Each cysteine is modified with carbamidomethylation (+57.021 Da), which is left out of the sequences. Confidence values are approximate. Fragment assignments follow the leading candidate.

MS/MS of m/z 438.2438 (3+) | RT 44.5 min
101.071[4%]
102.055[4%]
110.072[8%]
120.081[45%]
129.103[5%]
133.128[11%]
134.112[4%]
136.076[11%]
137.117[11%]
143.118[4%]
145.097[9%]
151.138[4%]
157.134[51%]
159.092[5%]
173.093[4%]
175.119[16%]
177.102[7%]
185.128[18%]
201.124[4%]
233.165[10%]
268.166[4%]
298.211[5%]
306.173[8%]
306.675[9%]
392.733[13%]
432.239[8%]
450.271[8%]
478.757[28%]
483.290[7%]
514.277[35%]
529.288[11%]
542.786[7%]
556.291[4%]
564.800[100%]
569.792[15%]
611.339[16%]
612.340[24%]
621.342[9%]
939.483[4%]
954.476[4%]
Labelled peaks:
ion	m/z
y1 +R	175.119
y3 +WA	432.239
y4 +P	529.288
y6(2+) +RV	392.733
y8(2+) +GD	478.757
y9(2+) +A	514.277
y10(2+) +T	564.800
y11(2+) +L	621.342
b2 +AL	185.128
y8-17	939.483
y10-17(2+)	556.291
y11-18(2+)	612.340
b3-18	268.166
a2	157.134
internal-TA-28	145.097
internal-TA	173.093
W immonium	159.092
Candidate peptides:
- ALTAGDRVPWAR (0.99)
Modifications: none
Calculated mass: 1311.7048 Da
Bonds covered: 8 of 11
Protein: Carnitine O-palmitoyltransferase 1, liver isoform (CPT1A, P50416)
Location: 382-393
Taxon: Homo sapiens

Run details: The material is from Homo sapiens. Experimental condition: extract: whole proteome; method: triplex SILAC (light/medium/heavy), basic reversed-phase fractionation, Q Exactive; silac mix: light DMSO, medium lenalidomide 1 uM, heavy lenalidomide 10 uM; fraction: 09. Which fragmentation method? HCD.